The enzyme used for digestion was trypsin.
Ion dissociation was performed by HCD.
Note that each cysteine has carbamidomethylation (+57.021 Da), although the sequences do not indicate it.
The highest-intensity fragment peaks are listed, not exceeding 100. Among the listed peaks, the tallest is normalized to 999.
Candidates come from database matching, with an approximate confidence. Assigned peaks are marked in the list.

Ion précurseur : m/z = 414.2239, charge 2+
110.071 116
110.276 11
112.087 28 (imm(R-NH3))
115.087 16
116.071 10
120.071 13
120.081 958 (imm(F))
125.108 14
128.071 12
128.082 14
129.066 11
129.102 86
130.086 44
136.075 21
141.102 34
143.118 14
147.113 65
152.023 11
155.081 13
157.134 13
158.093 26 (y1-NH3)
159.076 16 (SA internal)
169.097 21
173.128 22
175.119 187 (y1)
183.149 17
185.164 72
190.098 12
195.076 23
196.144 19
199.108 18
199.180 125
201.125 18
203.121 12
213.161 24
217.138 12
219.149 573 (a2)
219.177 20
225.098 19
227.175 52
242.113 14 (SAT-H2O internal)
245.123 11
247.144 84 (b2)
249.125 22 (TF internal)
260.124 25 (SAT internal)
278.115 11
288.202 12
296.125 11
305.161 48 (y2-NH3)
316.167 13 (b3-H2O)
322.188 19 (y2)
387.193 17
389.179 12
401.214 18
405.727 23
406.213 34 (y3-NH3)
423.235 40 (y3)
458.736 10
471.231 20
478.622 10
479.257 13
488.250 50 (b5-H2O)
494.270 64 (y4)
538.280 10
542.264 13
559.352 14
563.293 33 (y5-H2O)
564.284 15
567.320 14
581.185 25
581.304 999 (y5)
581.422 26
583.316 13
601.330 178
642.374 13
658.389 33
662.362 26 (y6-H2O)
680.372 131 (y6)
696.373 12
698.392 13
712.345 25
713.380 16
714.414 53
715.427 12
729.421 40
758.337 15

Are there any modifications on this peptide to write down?
Modifications to report: none.

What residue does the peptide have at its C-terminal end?
Arginine, symbol R.

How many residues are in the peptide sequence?
A total of 7 residues.

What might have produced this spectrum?
FVSATFR
Reliability: very strong
Alternative assignments: none close

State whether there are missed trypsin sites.
Zero.

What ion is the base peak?
m/z 581.304 is assigned as y5, that is, the last 5 residues (SATFR), charge 1+.